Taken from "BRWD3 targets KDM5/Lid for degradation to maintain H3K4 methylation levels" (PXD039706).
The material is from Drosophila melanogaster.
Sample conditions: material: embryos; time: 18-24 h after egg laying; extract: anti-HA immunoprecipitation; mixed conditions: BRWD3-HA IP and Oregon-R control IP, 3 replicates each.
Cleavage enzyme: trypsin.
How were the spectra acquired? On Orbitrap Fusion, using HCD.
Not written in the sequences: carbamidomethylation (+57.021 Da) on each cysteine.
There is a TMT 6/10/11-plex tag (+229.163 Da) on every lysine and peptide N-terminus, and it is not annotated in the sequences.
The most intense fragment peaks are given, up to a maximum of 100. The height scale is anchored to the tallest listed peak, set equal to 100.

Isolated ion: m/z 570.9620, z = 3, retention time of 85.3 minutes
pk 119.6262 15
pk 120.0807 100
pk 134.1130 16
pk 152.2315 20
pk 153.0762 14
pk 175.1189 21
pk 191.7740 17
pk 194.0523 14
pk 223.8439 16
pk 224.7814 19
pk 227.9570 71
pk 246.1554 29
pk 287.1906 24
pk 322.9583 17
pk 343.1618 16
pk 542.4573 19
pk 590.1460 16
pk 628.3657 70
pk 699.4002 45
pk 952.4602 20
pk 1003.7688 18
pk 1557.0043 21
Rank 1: GPPFAFVEFEDAR - 90%
Modified residues: only the fixed ones
Molecular formula: C78[13C]4H116N17[15N]O22
Monoisotopic mass: 1709.8616 Da
Matched intensity: 47%
Protein's organism: Drosophila melanogaster
Identified fragments:
175.1189: y1
246.1554: y2
287.1906: b1
628.3657: b4
699.4002: b5
120.0807: imm(F)